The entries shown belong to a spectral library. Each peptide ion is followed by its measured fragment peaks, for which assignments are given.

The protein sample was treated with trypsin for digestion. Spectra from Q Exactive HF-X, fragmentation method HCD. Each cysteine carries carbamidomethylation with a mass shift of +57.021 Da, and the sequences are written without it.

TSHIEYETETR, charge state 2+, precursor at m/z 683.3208
```
[110.073,48] immonium H
[120.083,66]
[129.104,36]
[130.088,13]
[136.078,27] immonium Y
[147.115,36]
[171.079,13] b2-H2O+
[175.122,18] y1+
[189.090,20] b2+
[199.184,30]
[201.090,18]
[214.122,63]
[217.085,43]
[223.159,17]
[226.122,15]
[251.107,13]
[251.154,16]
[258.147,30]
[261.094,24]
[274.107,24]
[276.161,47]
[277.123,21]
[288.088,12]
[302.103,40]
[308.139,22] b3-H2O+
[319.177,55]
[325.118,13]
[326.150,61] b3+
[343.129,38]
[361.139,23]
[380.166,17]
[390.154,39]
[408.164,40]
[423.232,26]
[434.207,16]
[439.238,13] b4+
[442.203,18]
[483.204,12]
[565.248,44]
[568.279,12] b5+
[571.241,15]
[589.286,53] y9++
[664.318,73]
[665.310,43]
[697.271,12]
[708.380,12]
[777.403,57]
[798.373,25] y6+
[812.404,19]
[820.459,16]
[821.465,21]
[826.317,20]
[906.447,100]
[910.487,17]
[927.418,63] y7+
[939.405,21]
[965.397,37]
[966.387,13]
[1005.518,32]
[1040.481,84]
[1092.547,13]
[1149.574,25]
[1153.538,16]
[1265.635,18]
```
Confidence in the match: 90%

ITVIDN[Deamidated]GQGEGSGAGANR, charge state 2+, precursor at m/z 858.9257
```
[143.389,4]
[147.115,3]
[173.132,3] internal TV-CO
[175.122,9] y1+
[185.168,12] internal VI-CO
[187.147,10] a2+
[197.131,29] b2-H2O+
[201.126,11] internal TV
[213.163,6] internal VI
[215.142,26] b2+
[251.178,6]
[278.157,4]
[284.176,8]
[289.166,8] y2+
[296.201,100] b3-H2O+
[300.916,3]
[314.212,33] b3+
[328.192,10] internal VID
[360.204,4] y3+
[399.302,12] a4+
[411.230,4]
[416.152,3]
[417.226,18] y4+
[427.297,8] b4+
[429.241,8] internal TVID
[444.288,11]
[488.263,4] y5+
[529.233,3]
[542.330,8] b5+
[545.288,13] y6+
[557.382,4]
[588.263,5] y13++
[625.279,4]
[626.276,4]
[632.323,7] y7+
[636.768,4] y14-H2O++
[645.777,14] y14++
[657.362,5]
[665.871,30]
[666.372,77]
[689.342,32] y8+
[693.314,5] y15-H2O++
[693.811,5] y15-NH3++
[702.321,16] y15++
[712.382,5]
[742.860,3]
[751.854,5] y16++
[818.386,9] y9+
[840.460,12]
[849.443,5]
[849.927,7]
[875.409,40] y10+
[1003.472,15] y11+
[1054.597,4]
[1060.491,28] y12+
[1072.600,4]
[1073.598,11]
[1074.596,13]
[1158.512,3]
[1175.521,46] y13+
[1272.535,6] y14-H2O+
[1290.549,73] y14+
[1403.638,24] y15+
[1502.714,7] y16+
```
Confidence in the match: 99%